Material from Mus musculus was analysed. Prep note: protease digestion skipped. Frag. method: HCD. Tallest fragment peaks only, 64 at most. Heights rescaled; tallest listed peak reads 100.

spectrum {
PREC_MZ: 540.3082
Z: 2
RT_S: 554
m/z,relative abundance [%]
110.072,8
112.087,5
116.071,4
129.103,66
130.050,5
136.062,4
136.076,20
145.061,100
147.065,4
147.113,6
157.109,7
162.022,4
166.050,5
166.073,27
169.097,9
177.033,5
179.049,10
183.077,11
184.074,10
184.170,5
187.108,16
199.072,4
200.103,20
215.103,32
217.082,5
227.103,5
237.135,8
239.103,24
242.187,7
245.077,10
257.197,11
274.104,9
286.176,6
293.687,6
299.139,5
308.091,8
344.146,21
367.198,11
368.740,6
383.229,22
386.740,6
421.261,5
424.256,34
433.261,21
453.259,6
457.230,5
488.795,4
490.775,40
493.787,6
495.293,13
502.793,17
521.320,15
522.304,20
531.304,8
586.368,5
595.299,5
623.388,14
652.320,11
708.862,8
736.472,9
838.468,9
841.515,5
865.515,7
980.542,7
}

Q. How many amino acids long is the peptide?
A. It contains 9 residues.

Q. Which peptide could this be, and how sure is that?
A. VDELKKKYG
Est. probability: 99%

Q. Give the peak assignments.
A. {"y2": 239.103, "y3": 367.198, "y4": 495.293, "y5": 623.388, "y6": 736.472, "y6++": 368.740, "y7": 865.515, "y7++": 433.261, "y8": 980.542, "y8++": 490.775, "b2": 215.103, "b3": 344.146, "b4": 457.230, "b7": 841.515, "b7++": 421.261, "b8++": 502.793, "y7-H2O++": 424.256, "b8-H2O++": 493.787, "a2": 187.108, "precursor-H2O++": 531.304, "Y immonium": 136.076}

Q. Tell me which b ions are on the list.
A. b2, b3, b4, b7 and b8.

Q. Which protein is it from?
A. Acyl-CoA-binding protein (Dbi, P31786), residues 78 to 86.